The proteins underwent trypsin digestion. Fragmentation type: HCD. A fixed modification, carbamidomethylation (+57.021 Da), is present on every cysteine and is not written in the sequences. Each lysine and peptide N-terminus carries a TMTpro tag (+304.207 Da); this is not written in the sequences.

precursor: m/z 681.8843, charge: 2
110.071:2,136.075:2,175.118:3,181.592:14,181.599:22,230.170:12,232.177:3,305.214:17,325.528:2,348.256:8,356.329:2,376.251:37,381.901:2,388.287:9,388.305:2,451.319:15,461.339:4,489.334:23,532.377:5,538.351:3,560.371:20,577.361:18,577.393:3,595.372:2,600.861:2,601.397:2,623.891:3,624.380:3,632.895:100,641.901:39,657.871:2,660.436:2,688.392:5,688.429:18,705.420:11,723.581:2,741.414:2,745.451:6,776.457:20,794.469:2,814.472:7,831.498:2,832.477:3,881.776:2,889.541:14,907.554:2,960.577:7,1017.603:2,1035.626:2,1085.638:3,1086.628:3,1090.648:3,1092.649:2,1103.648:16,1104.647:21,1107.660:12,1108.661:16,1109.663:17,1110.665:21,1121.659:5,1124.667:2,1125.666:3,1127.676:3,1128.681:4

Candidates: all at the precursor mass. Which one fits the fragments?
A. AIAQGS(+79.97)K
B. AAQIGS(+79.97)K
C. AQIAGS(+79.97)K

Choice A (AIAQGS(+79.97)K). A count of matched b and y ions gives 6 for A, 4 for B and 4 for C.

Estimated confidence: confident
Fragment matches:
- 451.32: y1
- 376.25: b1
- 489.33: b2
- 560.37: b3
- 688.43: b4
- 745.45: b5
- 577.36: y3-98
- 705.42: y4-98
- 776.46: y5-98
- 889.54: y6-98
- 814.47: b6-98
- 348.26: a1
- 461.34: a2
- 532.38: a3
- 660.44: a4
- 632.90: parent-98(2+)
- 305.21: whole tag